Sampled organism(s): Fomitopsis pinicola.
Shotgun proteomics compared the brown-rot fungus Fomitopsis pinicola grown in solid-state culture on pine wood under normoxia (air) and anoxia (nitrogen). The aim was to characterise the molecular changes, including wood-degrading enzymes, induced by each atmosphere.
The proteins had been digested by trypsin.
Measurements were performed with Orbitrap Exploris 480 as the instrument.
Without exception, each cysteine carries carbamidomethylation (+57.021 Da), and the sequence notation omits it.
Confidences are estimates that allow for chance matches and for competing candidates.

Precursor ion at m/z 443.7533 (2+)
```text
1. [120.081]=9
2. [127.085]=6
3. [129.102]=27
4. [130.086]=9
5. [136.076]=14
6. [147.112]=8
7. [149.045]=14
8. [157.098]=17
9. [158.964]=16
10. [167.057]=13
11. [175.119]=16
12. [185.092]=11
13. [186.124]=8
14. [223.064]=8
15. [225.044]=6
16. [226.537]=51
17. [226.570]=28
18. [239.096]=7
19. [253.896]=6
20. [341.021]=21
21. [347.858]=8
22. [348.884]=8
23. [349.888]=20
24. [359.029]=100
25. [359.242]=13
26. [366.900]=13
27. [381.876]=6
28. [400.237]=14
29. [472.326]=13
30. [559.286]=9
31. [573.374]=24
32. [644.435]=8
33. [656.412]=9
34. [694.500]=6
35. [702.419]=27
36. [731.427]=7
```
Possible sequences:
  SPETIALR (secure, 99%)
Modified residues: none | Molecular formula: C38H67N11O13 | Matched intensity: 23% | Bonds covered: 6 of 7 | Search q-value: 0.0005 | Measured neutral mass: 885.492 Da
Fragment assignments: 157.10: a2; 175.12: y1; 185.09: b2; 359.24: y3; 400.24: y7++; 472.33: y4; 573.37: y5; 702.42: y6